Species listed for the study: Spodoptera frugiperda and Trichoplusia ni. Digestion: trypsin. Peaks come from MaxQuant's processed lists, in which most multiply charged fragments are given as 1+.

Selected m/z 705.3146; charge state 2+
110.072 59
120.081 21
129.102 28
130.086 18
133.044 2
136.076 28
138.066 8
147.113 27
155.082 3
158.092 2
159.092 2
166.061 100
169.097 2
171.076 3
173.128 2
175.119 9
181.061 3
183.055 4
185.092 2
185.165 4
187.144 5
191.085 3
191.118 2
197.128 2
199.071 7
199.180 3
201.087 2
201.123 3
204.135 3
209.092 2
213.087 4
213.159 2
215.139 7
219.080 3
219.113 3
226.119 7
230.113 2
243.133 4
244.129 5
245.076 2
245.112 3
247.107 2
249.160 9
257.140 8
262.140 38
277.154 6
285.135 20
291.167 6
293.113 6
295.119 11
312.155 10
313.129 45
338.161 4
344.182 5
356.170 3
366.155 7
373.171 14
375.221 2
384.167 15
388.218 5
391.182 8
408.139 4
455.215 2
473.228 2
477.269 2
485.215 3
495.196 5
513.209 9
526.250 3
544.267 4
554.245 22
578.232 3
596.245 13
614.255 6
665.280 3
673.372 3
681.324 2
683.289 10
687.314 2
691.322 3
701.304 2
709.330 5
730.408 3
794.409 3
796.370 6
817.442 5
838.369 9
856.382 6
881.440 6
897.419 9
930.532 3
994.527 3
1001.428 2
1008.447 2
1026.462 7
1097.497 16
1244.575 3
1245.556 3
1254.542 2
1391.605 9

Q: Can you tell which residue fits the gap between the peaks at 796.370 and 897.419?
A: Subtraction gives 101.049, which matches the residue mass of threonine (T) (101.048).

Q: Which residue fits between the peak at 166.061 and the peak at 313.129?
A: That is a gap of 147.068, so it matches phenylalanine (F) (residue mass 147.068).

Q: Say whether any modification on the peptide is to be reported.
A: Yes, specifically formylation on the N-terminus.

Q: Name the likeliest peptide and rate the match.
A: [Formyl]-HFAETLEYEDK
Confidence: high, 90%

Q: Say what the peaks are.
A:
immonium H	110.072
immonium F	120.081
y1-H2O	129.102
y1-NH3	130.086
immonium Y	136.076
a1	138.066
y1	147.113
b1	166.061
int TL-CO	187.144
int FA-CO	191.118
int TL-H2O	197.128
int AE	201.087
int TL	215.139
int FA	219.113
int LE	243.133
y2-H2O	244.129
int ED	245.076
y2-NH3	245.112
y2	262.140
a2	285.135
int EY	293.113
b2-H2O	295.119
b2	313.129
int ETL	344.182
a3	356.170
b3-H2O	366.155
y3-H2O	373.171
b3	384.167
y3	391.182
int YED	408.139
int ETLE	473.228
a4	485.215
b4-H2O	495.196
b4	513.209
y4	554.245
b5-H2O	596.245
b5	614.255
y5-H2O	665.280
y5	683.289
b6-H2O	709.330
y6	796.370
b7-H2O	838.369
b7	856.382
y7	897.419
b8-H2O	1001.428
y8-H2O	1008.447
y8	1026.462
y9	1097.497
y10	1244.575

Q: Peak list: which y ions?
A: y1, y2, y3, y4, y5, y6, y7, y8, y9 and y10.

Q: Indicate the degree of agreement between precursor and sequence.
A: By calculation the m/z is 705.3146, which means an error of 0.0 ppm.

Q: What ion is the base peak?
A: Ion: b1. m/z: 166.061. Corresponds to the first residue (H), charge 1+.

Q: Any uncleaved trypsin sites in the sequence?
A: Missed sites: 0.